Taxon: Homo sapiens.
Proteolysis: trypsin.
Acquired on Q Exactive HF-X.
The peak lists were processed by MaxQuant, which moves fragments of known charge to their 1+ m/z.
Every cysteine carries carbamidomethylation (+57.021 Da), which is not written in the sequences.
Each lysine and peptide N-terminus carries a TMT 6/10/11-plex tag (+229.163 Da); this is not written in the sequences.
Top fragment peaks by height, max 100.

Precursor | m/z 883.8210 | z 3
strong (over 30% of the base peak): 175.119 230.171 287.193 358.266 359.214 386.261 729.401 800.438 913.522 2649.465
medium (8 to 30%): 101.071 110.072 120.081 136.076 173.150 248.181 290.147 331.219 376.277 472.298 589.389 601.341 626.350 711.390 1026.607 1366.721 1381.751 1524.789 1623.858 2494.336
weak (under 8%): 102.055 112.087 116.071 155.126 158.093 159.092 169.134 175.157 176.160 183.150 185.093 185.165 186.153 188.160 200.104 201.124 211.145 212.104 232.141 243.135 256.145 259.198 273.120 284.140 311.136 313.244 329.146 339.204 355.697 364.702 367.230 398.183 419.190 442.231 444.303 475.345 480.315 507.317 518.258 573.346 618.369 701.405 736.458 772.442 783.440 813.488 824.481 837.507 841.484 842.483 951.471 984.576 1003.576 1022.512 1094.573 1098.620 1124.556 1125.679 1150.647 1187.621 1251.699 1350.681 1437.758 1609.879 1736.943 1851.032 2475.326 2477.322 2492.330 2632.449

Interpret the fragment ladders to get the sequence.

Taking the precursor at m/z 883.8210 with its charge of 3+, we get a neutral mass of 2648.441 Da.

y ions: C-terminus first, starting mass water plus a proton (19.018):
y1 175.119: +156.101 = R
y2 290.147: +115.028 = D
y3 419.190: +129.043 = E
y4 518.258: +99.068 = V
y6 1003.576: +485.318 = a gap (could be K(+229.16) + Q, in either order)
y7 1150.647: +147.071 = F
y8 1251.699: +101.052 = T
y9 1366.721: +115.022 = D
y10 1437.758: +71.037 = A
y11 1524.789: +87.031 = S
y12 1623.858: +99.069 = V
y13 1736.943: +113.085 = L/I
Remainder from the last y ion to MH+: 912.51 = a gap that this step does not resolve

b-ion series, N-terminus onward, starting at 1.007 (a proton):
b1 359.214: +358.207 = E with the terminal +229.16
b2 472.298: +113.084 = L/I
b3 601.341: +129.043 = E
b4 729.401: +128.060 = Q
b5 800.438: +71.037 = A
b6 913.522: +113.084 = L/I
b7 1026.607: +113.085 = L/I
b8 1125.679: +99.072 = V
b? 2475.326: +1349.647 = a gap that this step does not resolve
From: last b ion; to: whole peptide (MH+ - H2O); difference: 156.11 = R

These steps get as far as ELEQALLVSADTF<485.318>VEDR, leaving the gaps open. L is written for L/I.

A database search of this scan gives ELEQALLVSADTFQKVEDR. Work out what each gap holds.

QK[+229.1629] accounts for the 485.318 gap (calc. 485.316).
Total: 2648.443 Da calculated, 2648.441 Da from the precursor.

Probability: 99%
Fragment annotation:
  101.071 Imm-Q
  102.055 Imm-E
  112.087 Imm-R-17
  120.081 Imm-F
  158.093 y1-17
  175.119 y1
  200.104 internal QA
  230.171 tag ion
  243.135 internal LE
  273.120 y2-17
  290.147 y2
  311.136 internal EQA-18
  329.146 internal EQA
  331.219 a1
  359.214 b1
  419.190 y3
  442.231 internal LEQA
  444.303 a2
  472.298 b2
  518.258 y4
  573.346 a3
  601.341 b3
  626.350 y8^2
  701.405 a4
  711.390 b4-18
  729.401 b4
  772.442 a5
  800.438 b5
  913.522 b6
  1003.576 y6
  1026.607 b7
  1125.679 b8
  1150.647 y7
  1251.699 y8
  1366.721 y9
  1381.751 b11-17
  1437.758 y10
  1524.789 y11
  1623.858 y12
  1736.943 y13
  2475.326 b18
  2649.465 parent